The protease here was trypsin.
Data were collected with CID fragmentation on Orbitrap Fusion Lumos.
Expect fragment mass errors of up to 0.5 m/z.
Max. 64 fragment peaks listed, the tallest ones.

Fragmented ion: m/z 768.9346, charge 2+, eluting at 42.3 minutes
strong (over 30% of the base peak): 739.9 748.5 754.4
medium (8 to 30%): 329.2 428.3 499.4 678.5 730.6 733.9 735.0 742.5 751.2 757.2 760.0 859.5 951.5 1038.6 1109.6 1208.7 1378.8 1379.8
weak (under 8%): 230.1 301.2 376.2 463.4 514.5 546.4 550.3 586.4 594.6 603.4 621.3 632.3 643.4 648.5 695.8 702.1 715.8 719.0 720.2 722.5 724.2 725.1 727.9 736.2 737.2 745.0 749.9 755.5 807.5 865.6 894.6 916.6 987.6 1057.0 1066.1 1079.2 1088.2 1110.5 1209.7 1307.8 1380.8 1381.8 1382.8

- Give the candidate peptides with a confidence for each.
  [+229.1629]-VVASGSEGASSK[+229.1629]
Est. probability: 99%

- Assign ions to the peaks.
  301.2,a1
329.2,b1
376.2,y1
428.3,b2
463.4,y2
499.4,b3
550.3,y3
586.4,b4
603.4,y4-H2O
621.3,y4
643.4,b5
678.5,y5
730.6,b6
760.0,precursor-H2O^2+
807.5,y6
859.5,b7
894.6,y7
916.6,b8
951.5,y8
987.6,b9
1038.6,y9
1109.6,y10
1110.5,y10 iso1
1208.7,y11
1209.7,y11 iso1

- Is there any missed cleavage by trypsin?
  No missed sites.

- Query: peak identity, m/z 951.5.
  m/z 951.5 is labelled y8, which refers to the last 8 residues (GSEGASSK), charge 1+.

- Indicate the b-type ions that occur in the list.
  b1, b2, b3, b4, b5, b6, b7, b8 and b9.

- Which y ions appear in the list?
  y1, y2, y3, y4, y5, y6, y7, y8, y9, y10 and y11.